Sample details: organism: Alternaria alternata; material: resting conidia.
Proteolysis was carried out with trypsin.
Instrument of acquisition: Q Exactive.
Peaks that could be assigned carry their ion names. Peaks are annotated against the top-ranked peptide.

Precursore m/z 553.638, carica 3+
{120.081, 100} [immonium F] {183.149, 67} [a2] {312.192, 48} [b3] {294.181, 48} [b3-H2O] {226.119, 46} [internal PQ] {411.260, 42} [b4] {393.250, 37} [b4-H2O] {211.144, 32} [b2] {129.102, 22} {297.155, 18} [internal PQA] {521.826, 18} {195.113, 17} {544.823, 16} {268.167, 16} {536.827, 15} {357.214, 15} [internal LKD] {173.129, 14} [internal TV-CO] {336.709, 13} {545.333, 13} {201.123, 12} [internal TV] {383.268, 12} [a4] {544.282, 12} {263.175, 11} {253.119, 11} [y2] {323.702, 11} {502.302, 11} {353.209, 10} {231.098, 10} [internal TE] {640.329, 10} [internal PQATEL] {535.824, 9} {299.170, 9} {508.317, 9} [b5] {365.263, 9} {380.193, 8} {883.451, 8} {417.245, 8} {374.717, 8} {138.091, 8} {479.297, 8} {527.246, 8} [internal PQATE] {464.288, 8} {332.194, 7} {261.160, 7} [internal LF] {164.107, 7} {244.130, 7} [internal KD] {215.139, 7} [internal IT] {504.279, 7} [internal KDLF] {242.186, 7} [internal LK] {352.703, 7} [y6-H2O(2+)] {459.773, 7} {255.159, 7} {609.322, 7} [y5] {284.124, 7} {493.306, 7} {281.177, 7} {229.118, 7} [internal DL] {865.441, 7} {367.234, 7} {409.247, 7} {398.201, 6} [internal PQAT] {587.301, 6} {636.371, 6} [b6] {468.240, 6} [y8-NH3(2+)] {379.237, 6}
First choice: PITVPQATELKDLFS [secure]
Mods: none; Elemental formula: C76H123N17O24; Calculated mass: 1657.8927 Da; Share of listed intensity explained: 64%; Cleavages seen: 7 of 14; From protein: NADP-dependent mannitol dehydrogenase (AA0117_g2788, A0A177DSB2); Measured neutral mass: 1657.892 Da; Order taken from the database: P1-I2, A7-L10, K11-L13, F14-S15